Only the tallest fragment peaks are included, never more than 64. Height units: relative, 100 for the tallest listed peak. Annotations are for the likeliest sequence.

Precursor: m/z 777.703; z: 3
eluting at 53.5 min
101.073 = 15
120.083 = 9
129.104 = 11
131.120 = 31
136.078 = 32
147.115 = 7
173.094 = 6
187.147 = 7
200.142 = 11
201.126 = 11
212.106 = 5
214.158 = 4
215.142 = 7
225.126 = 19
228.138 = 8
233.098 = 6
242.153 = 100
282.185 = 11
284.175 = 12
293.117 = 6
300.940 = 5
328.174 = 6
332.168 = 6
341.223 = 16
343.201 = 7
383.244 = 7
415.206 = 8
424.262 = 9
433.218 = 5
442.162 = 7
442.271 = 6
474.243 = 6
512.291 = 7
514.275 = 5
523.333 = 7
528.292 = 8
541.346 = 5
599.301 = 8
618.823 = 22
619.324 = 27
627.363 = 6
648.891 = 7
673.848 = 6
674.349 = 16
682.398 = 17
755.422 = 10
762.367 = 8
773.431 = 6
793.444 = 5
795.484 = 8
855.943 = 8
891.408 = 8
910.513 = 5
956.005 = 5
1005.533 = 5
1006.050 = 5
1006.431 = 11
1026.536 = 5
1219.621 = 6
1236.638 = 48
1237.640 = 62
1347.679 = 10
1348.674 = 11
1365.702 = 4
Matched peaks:
* 120.083 = imm F
* 136.078 = imm Y
* 599.301 = y4
* 762.367 = y5
* 891.408 = y6
* 1006.431 = y7
Suggested sequence: AAYETAFKDTNLDEYFNYR
P(correct): 0.60
Precursor neutral mass: 2330.087 Da

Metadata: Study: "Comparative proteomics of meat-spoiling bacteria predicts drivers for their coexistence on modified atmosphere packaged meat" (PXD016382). Proteolysis was carried out with trypsin. Acquired on Q Exactive HF-X with HCD.